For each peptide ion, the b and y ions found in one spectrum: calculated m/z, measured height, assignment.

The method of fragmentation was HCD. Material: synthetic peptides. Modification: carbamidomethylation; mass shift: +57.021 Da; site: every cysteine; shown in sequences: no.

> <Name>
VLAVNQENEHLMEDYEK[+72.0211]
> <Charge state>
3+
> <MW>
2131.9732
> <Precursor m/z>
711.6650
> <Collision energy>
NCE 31
#m/z | 相対強度 | 帰属
110.0706 | 10 | y1 2+
213.1598 | 100 | b2
219.1339 | 1 | y1
284.1969 | 48 | b3
383.2653 | 1 | b4
497.3082 | 4 | b5
624.3226 | 1 | b11 2+
625.3668 | 1 | b6
626.2668 | 17 | y4
689.8428 | 3 | b12 2+
690.2928 | 7 | y10 2+
754.4094 | 2 | b7
754.8141 | 4 | y11 2+
755.3094 | 24 | y5
818.8434 | 9 | y12 2+
875.8649 | 53 | y13 2+
886.3499 | 17 | y6
925.3991 | 19 | y14 2+
960.9177 | 54 | y15 2+
997.4949 | 2 | b9
999.4340 | 12 | y7
1017.4597 | 12 | y16 2+
1134.5538 | 3 | b10
1136.4928 | 12 | y8
1265.5354 | 1 | y9
1379.5784 | 8 | y10
1508.6210 | 1 | y11
1636.6796 | 2 | y12
1750.7224 | 1 | y13

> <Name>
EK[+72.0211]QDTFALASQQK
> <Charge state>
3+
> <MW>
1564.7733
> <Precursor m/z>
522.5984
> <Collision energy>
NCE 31
#m/z | 相対強度 | 帰属
138.0893 | 1 | y2 2+
147.1128 | 32 | y1
275.1714 | 18 | y2
281.1532 | 5 | y5 2+
287.1294 | 4 | b4 2+
330.1660 | 15 | b2
337.6532 | 5 | b5 2+
337.6952 | 5 | y6 2+
403.2299 | 10 | y3
411.1874 | 3 | b6 2+
446.7060 | 4 | b7 2+
458.2245 | 10 | b3
490.2620 | 63 | y4
503.2480 | 1 | b8 2+
561.2991 | 100 | y5
573.2515 | 5 | b4
618.8146 | 2 | y11 2+
646.3119 | 3 | b11 2+
674.2991 | 20 | b5
674.3832 | 58 | y6
710.3412 | 3 | b12 2+
745.4203 | 27 | y7
821.3676 | 18 | b6
892.4047 | 15 | b7
892.4887 | 7 | y8
993.5364 | 1 | y9
1005.4888 | 3 | b8

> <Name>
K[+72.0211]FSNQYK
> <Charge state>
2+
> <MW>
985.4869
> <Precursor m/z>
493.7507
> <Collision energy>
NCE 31
#m/z | 相対強度 | 帰属
147.1128 | 27 | y1
275.1370 | 3 | b4 2+
310.1761 | 23 | y2
348.1918 | 18 | b2
420.6980 | 1 | b6 2+
435.2238 | 11 | b3
438.2347 | 9 | y3
549.2667 | 2 | b4
552.2776 | 13 | y4
639.3097 | 100 | y5
677.3253 | 8 | b5
786.3781 | 58 | y6
840.3887 | 1 | b6

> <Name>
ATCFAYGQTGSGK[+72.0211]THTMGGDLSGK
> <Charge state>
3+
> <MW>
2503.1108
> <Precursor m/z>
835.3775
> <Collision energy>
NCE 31
#m/z | 相対強度 | 帰属
147.1128 | 45 | y1
173.0921 | 37 | b2
204.1343 | 47 | y2
291.1663 | 40 | y3
404.2504 | 49 | y4
433.2078 | 8 | y9 2+
501.7373 | 4 | y10 2+
519.2773 | 4 | y5
576.2988 | 10 | y6
633.3203 | 50 | y7
680.8299 | 8 | y13 2+
714.2916 | 9 | b6
724.3459 | 13 | y14 2+
752.8566 | 17 | y15 2+
764.3607 | 43 | y8
771.3130 | 11 | b7
803.3805 | 47 | y16 2+
820.3621 | 4 | b15 2+
865.4084 | 20 | y9
867.4098 | 25 | y17 2+
895.9205 | 99 | y18 2+
964.9169 | 7 | b18 2+
977.4521 | 100 | y19 2+
1002.4673 | 13 | y10
1012.9708 | 20 | y20 2+
1086.5049 | 29 | y21 2+
1103.5150 | 27 | y11
1303.6311 | 5 | y12
1360.6526 | 3 | y13
1447.6846 | 10 | y14
1605.7537 | 11 | y16

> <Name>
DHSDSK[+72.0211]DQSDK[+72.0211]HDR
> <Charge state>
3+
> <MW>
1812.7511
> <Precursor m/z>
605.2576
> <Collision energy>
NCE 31
#m/z | 相対強度 | 帰属
214.1060 | 7 | y3 2+
253.0931 | 100 | b2
290.1459 | 13 | y2
314.1641 | 22 | y4 2+
340.1252 | 11 | b3
415.1936 | 2 | y6 2+
427.2048 | 11 | y3
455.1521 | 6 | b4
479.2229 | 8 | y7 2+
536.7363 | 2 | y8 2+
542.1841 | 8 | b5
627.3209 | 15 | y4
636.7944 | 5 | y9 2+
680.3104 | 11 | y10 2+
737.8239 | 3 | y11 2+
742.3002 | 14 | b6
742.3478 | 15 | y5
781.3399 | 26 | y12 2+
829.3799 | 27 | y6
857.3271 | 9 | b7
957.4385 | 5 | y7
1072.4653 | 17 | y8
1187.4447 | 1 | b10
1387.5608 | 7 | b11

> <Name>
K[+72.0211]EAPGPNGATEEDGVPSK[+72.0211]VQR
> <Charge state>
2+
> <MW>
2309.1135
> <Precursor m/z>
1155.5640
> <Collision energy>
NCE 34
#m/z | 相対強度 | 帰属
175.1190 | 25 | y1
303.1775 | 15 | y2
330.1660 | 19 | b2
401.2031 | 26 | b3
786.4468 | 100 | y6
942.5367 | 58 | y8
1057.5636 | 15 | y9
1186.6062 | 21 | y10
1315.6488 | 12 | y11
1416.6965 | 19 | y12
1487.7336 | 9 | y13
1544.7551 | 36 | y14

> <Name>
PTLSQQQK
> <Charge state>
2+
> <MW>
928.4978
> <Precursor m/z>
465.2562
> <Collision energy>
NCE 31
#m/z | 相対強度 | 帰属
147.1128 | 15 | y1
199.1077 | 57 | b2
266.1479 | 1 | y4 2+
275.1714 | 1 | y2
309.6639 | 1 | y5 2+
312.1918 | 5 | b3
366.2060 | 1 | y6 2+
399.2238 | 4 | b4
403.2299 | 12 | y3
416.7298 | 1 | y7 2+
527.2824 | 3 | b5
531.2885 | 14 | y4
618.3206 | 79 | y5
731.4046 | 100 | y6
832.4523 | 98 | y7

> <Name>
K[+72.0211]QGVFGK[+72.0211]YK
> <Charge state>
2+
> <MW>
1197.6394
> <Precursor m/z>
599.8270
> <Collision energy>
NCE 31
#m/z | 相対強度 | 帰属
147.1128 | 52 | y1
284.1605 | 7 | y4 2+
310.1761 | 30 | y2
329.1819 | 52 | b2
345.1845 | 1 | b6 2+
386.2034 | 32 | b3
407.2289 | 3 | y6 2+
485.2718 | 11 | b4
510.2922 | 28 | y3
567.3137 | 38 | y4
632.3402 | 20 | b5
689.3617 | 1 | b6
714.3821 | 44 | y5
813.4505 | 14 | y6
870.4720 | 100 | y7
889.4778 | 2 | b7
998.5306 | 18 | y8
1052.5411 | 3 | b8

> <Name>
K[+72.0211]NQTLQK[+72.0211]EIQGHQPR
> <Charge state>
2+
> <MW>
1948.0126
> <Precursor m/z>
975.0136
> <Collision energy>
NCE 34
#m/z | 相対強度 | 帰属
175.1190 | 45 | y1
272.1717 | 100 | y2
315.1663 | 65 | b2
400.2303 | 48 | y3
443.2249 | 39 | b3
537.2892 | 23 | y4
544.2725 | 24 | b4
594.3107 | 85 | y5
722.3693 | 63 | y6
835.4533 | 67 | y7
964.4959 | 97 | y8
1164.6119 | 82 | y9
1292.6705 | 82 | y10
1405.7546 | 62 | y11
1506.8024 | 41 | y12

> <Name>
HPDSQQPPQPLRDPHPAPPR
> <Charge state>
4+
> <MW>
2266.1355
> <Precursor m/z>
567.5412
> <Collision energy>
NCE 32
#m/z | 相対強度 | 帰属
118.0631 | 1 | b2 2+
175.1190 | 2 | y1
185.1159 | 1 | y3 2+
235.1190 | 21 | b2
269.1608 | 4 | y5 2+
296.1559 | 1 | y8 3+
337.6903 | 2 | y6 2+
347.1512 | 1 | b6 2+
348.1895 | 1 | y9 3+
350.1459 | 1 | b3
369.2245 | 3 | y3
386.2166 | 8 | y7 2+
437.1779 | 1 | b4
440.2616 | 2 | y4
461.2372 | 1 | b12 3+
493.2723 | 1 | y13 3+
521.7807 | 1 | y9 2+
525.6232 | 3 | y14 3+
537.3143 | 17 | y5
556.7596 | 1 | b10 2+
565.2365 | 1 | b5
568.3094 | 100 | y15 3+
626.8491 | 1 | y11 2+
693.2951 | 2 | b6
739.4048 | 2 | y13 2+
748.8657 | 10 | b13 2+
787.9312 | 1 | y14 2+
797.3920 | 1 | b14 2+
851.9604 | 1 | y15 2+
886.4530 | 1 | y8

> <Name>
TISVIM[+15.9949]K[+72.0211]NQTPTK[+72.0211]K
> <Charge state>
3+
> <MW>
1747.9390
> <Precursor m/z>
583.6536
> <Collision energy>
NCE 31
#m/z | 相対強度 | 帰属
147.1128 | 64 | y1
215.1390 | 58 | b2
273.1683 | 10 | y4 2+
302.1711 | 17 | b3
323.6921 | 2 | y5 2+
347.2289 | 25 | y2
401.2395 | 1 | b4
448.2766 | 11 | y3
514.3235 | 1 | b5
544.8010 | 7 | y8 2+
545.3293 | 100 | y4
552.2919 | 5 | b9 2+
646.3770 | 34 | y5
661.3589 | 3 | b6
674.8607 | 10 | y10 2+
767.9109 | 2 | y12 2+
774.4356 | 13 | y6
861.4750 | 2 | b7
888.4785 | 18 | y7
975.5179 | 1 | b8
1088.5946 | 9 | y8
1235.6300 | 3 | y9
1348.7141 | 4 | y10

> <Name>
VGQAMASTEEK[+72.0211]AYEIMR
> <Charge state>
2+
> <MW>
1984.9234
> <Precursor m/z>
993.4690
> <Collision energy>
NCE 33
#m/z | 相対強度 | 帰属
157.0972 | 10 | b2
175.1190 | 26 | y1
285.1557 | 49 | b3
306.1594 | 13 | y2
356.1928 | 30 | b4
419.2435 | 20 | y3
487.2333 | 10 | b5
548.2861 | 19 | y4
558.2704 | 4 | b6
711.3494 | 21 | y5
782.3865 | 31 | y6
982.5026 | 28 | y7
1111.5452 | 35 | y8
1240.5878 | 30 | y9
1341.6355 | 41 | y10
1428.6675 | 100 | y11
1499.7046 | 90 | y12
1630.7451 | 44 | y13
1701.7822 | 20 | y14

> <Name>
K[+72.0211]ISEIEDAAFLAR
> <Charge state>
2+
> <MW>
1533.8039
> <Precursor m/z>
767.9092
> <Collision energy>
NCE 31
#m/z | 相対強度 | 帰属
175.1190 | 31 | y1
246.1561 | 6 | y2
314.2074 | 29 | b2
359.2401 | 11 | y3
401.2395 | 19 | b3
444.2215 | 1 | b7 2+
503.2718 | 2 | y9 2+
506.3085 | 12 | y4
515.2586 | 4 | b9 2+
530.2820 | 31 | b4
567.7931 | 2 | y10 2+
577.3456 | 5 | y5
588.7928 | 7 | b10 2+
611.3091 | 3 | y11 2+
643.3661 | 3 | b5
648.3828 | 28 | y6
763.4097 | 17 | y7
892.4523 | 30 | y8
958.4728 | 3 | b8
1005.5364 | 28 | y9
1134.5790 | 7 | y10
1176.5782 | 1 | b10
1221.6110 | 100 | y11
1289.6624 | 1 | b11
1334.6951 | 12 | y12
1360.6995 | 1 | b12